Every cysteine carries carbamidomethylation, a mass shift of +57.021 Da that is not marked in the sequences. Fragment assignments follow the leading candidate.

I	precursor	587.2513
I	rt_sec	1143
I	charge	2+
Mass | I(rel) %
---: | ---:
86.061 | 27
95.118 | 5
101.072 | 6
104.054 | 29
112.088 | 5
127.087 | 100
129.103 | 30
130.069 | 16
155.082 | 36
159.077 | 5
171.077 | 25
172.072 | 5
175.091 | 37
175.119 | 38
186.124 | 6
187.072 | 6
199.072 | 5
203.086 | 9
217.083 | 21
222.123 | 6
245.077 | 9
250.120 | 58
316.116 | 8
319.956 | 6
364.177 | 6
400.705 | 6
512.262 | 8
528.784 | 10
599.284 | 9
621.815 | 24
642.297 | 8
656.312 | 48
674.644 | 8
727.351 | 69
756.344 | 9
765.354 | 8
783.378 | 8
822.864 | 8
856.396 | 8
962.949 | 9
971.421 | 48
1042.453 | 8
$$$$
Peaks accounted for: 175.119 [y(1)+] | 512.262 [y(4)+] | 599.284 [y(5)+] | 656.312 [y(6)+] | 727.351 [y(7)+] | 364.177 [y(7)++] | 856.396 [y(8)+] | 971.421 [y(9)+] | 1042.453 [y(10)+] | 203.086 [b(2)+] | 175.091 [a(2)+] | 316.116 [internal-ADE] | 104.054 [imm(M)] | 112.088 [imm(R-NH3)]
Rank 1: MADEAGSEAHR (confidence 99%)
Formula: C45H72N16O19S
Calculated monoisotopic mass: 1172.4880 Da
Error: +0.0 ppm
Source protein: Fibrinogen alpha chain (Fga, E9PV24)
Organism: Mus musculus

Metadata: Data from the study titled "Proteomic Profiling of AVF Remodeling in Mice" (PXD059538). Taxon: Mus musculus. The sample: material: inferior vena cava tissue; time: postoperative day 7. Digestion of the proteins employed trypsin. MS used: Q Exactive HF.